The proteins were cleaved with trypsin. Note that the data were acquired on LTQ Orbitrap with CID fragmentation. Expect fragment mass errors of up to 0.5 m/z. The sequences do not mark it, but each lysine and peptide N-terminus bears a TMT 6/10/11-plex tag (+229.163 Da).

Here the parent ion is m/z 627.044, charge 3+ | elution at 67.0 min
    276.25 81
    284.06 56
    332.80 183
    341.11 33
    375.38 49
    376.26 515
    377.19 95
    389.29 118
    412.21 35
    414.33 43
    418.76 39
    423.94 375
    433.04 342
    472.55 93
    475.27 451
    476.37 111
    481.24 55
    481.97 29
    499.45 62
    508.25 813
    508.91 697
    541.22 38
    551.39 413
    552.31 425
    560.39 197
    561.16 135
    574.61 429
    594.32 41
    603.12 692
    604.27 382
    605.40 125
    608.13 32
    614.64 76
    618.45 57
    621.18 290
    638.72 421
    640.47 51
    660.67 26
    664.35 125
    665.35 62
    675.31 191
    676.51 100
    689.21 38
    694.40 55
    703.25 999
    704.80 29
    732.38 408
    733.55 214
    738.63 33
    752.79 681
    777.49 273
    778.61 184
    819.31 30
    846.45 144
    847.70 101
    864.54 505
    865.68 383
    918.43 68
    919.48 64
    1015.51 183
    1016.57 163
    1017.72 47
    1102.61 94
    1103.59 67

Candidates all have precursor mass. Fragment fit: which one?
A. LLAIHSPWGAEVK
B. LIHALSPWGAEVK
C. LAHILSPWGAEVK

C, namely LAHILSPWGAEVK. Matched ions (b and y): 22 for A, 23 for B and 25 for C.

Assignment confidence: almost certain, 99%
Explained peaks: y1 +K at 376.26, y2 +V at 475.27, y4 +AE at 675.31, y5 +G at 732.38, y6 +W at 918.43, y7 +P at 1015.51, y7 2+ at 508.25, y8 +S at 1102.61, b2 +LA at 414.33, b3 +H at 551.39, b3 2+ at 276.25, b4 +I at 664.35, b4 2+ at 332.80, b5 +L at 777.49, b5 2+ at 389.29, b6 +S at 864.54, b6 2+ at 433.04, b7 2+ +P at 481.24, b8 2+ +W at 574.61, b9 2+ +G at 603.12, b10 2+ +A at 638.72, b11 2+ +E at 703.25, b12 2+ +V at 752.79, b6-H2O at 846.45, b6-H2O 2+ at 423.94, prec-H2O 3+ at 621.18, y1 13C at 377.19, y2 13C at 476.37, b4 13C at 665.35, y8 13C at 1103.59